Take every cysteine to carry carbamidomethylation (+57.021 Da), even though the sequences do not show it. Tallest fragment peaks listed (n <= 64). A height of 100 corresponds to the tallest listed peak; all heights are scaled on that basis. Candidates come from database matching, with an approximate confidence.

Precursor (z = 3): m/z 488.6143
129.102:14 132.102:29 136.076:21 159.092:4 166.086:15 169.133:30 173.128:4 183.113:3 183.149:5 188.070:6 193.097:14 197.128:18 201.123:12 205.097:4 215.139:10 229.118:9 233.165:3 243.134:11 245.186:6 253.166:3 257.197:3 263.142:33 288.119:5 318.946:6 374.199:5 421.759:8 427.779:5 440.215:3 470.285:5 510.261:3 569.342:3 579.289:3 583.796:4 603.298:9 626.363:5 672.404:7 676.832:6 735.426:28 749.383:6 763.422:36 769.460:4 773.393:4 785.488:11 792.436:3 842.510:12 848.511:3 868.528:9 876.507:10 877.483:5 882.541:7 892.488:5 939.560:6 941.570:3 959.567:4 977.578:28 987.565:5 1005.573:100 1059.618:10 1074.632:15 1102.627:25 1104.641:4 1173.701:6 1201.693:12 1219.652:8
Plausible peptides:
  KKKSAEIGYPVML (prob. 99%)
Mods: none | Formula: C67H114N16O18S | Calculated monoisotopic mass: 1462.8218 Da | Error: -0.5 ppm | Intensity explained: 58% | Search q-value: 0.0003 | Residues the ladder does not order: K3-E6
Peak annotations:
129.102 b2^2+
132.102 y1
136.076 immonium Y
169.133 internal-PV-CO
197.128 internal-PV
215.139 internal-EI-CO
243.134 internal-EI
257.197 b2
263.142 y2
288.119 internal-SAE
421.759 b8^2+
672.404 b6
785.488 b7
792.436 y7
842.510 b8
977.578 a9
987.565 b9-H2O
1005.573 b9
1074.632 a10
1102.627 b10
1173.701 a11
1201.693 b11

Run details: The sample originates from Caenorhabditis elegans. Conditions of this sample: strain: syp-4::ha(ie29); gfp::cosa-1(meIs8); genotype: HA-tagged SYP-4, GFP-tagged COSA-1; material: meiotic nuclei from germline; time: young adult (48 hours after L1); medium: peptone-enriched nematode growth medium with E. coli OP50; treatment: bait: anti-HA antibody (SYP-4::HA); extract: anti-HA immunoprecipitation, in-gel digestion. Proteins were digested with chymotrypsin.